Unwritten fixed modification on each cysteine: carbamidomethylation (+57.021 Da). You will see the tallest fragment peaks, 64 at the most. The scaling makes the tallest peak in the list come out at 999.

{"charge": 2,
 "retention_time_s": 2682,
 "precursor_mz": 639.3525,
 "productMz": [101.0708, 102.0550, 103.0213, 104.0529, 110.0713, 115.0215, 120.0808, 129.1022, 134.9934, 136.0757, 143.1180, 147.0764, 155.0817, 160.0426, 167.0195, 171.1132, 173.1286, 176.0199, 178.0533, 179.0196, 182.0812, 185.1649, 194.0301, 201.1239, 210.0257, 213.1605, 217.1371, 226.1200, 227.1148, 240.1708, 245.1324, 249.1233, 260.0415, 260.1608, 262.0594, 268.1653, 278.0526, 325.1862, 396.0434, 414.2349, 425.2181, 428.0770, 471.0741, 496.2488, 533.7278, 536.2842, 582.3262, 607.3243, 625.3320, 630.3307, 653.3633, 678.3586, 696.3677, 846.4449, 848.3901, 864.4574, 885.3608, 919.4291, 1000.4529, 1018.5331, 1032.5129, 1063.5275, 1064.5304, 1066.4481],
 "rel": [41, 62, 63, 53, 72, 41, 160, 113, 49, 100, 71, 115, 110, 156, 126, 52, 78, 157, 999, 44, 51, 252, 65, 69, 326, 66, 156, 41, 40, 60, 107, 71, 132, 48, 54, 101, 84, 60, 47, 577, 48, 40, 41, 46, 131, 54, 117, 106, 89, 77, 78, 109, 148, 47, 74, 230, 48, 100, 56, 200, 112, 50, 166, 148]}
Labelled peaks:
147.0764  y2 +GA
260.1608  y3 +L
414.2349  y5 +PG
582.3262  y7 +PA
653.3633  y8 +A
201.1239  b2 +SL
625.3320  b8
696.3677  b9 +A
864.4574  b11 +PA
1018.5331  b13 +PG
536.2842  b7-H2O
607.3243  b8-H2O
678.3586  b9-H2O
846.4449  b11-H2O
173.1286  a2
226.1200  int(AGP)
268.1653  int(PGL)
325.1862  int(PGLG)
Top hit: SLAGPAGAAPAPGLGA
Probability: 90%
Mods: none | Explained intensity: 31% | Backbone bonds with an ion: 6 of 15 | From protein: Beta-1,3-N-acetylglucosaminyltransferase lunatic fringe (LFNG, Q8NES3) | Protein's organism: Homo sapiens | Precursor neutral mass: 1276.690 Da | Peptide ends: one end was not made by the enzyme | Stretches of unproven order: S1-L2, A3-A8, P10-A11, P12-G13, G15-A16

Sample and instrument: Species of origin: Homo sapiens. Sample conditions: genotype: CPE knockout. The enzyme used for digestion was trypsin. Note that the instrument was Orbitrap Exploris 480.